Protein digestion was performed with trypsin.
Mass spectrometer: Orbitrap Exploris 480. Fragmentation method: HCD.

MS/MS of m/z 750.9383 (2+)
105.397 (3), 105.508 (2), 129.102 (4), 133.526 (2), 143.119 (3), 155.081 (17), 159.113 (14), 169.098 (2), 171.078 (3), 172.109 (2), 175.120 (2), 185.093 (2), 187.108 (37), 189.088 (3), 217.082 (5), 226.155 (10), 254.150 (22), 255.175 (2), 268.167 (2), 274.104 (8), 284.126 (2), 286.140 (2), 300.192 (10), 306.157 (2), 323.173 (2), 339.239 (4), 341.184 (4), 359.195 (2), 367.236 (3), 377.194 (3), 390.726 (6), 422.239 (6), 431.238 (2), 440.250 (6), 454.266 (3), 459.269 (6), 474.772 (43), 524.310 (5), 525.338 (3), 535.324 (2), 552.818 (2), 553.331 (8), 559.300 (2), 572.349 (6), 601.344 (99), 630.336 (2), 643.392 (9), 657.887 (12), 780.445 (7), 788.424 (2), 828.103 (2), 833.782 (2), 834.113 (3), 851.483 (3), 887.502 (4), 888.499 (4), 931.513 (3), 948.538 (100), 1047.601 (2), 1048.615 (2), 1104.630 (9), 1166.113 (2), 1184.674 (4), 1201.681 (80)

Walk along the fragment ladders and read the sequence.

For the precursor at m/z 750.9383 in charge state 2+, the neutral mass is 1499.862 Da.

y fragments, read from the C-terminus, starting with one water and one proton (19.018):
y1 175.120: +156.102 = R
y? 459.269: +284.149 = a gap, perhaps Q + R
y? 572.349: +113.080 = L/I
y? 643.392: +71.043 = A
y? 780.445: +137.053 = H
y? 851.483: +71.038 = A
y? 948.538: +97.055 = P
y? 1047.601: +99.063 = V
y? 1104.630: +57.029 = G
y? 1201.681: +97.051 = P
Last y -> MH+ (whole peptide): 299.19 = a stretch that the mass alone does not identify

The b ladder begins at 1.007 (a proton) and is read from the N-terminus:
b2 187.108: +186.101 = a gap, perhaps S + V
b3 300.192: +113.084 = L/I
b5 454.266: +154.074 = a gap, perhaps G + P
b6 553.331: +99.065 = V

From these steps alone: [186.101 Da]LPGVPAHAL[284.149 Da]R. Any L could be I.

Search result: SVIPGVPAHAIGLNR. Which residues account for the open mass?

The gap of 186.101 is SV, calculated 186.100.
The gap of 284.149 is GLN, calculated 284.148.
Peptide mass: 1499.857 Da (calculated).

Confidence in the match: 0.99
Interpreted peaks: y1 +R (175.120), y4 +GLN (459.269), y5 +I (572.349), y6 +A (643.392), y7 +H (780.445), y7++ (390.726), y8 +A (851.483), y9 +P (948.538), y9++ (474.772), y10 +V (1047.601), y10++ (524.310), y11 +G (1104.630), y11++ (552.818), y12 +P (1201.681), y12++ (601.344), y13++ +I (657.887), b2 +SV (187.108), b3 +I (300.192), b5 +PG (454.266), b6 +V (553.331), y9-NH3 (931.513), b2-H2O (169.098), b6-H2O (535.324), a2 (159.113), a6 (525.338), int PG (155.081), int PGV (254.150), int IPG (268.167), int PAH (306.157), int VIPG (367.236), int PAHA (377.194), int PGVPA (422.239), int PGVPAH (559.300)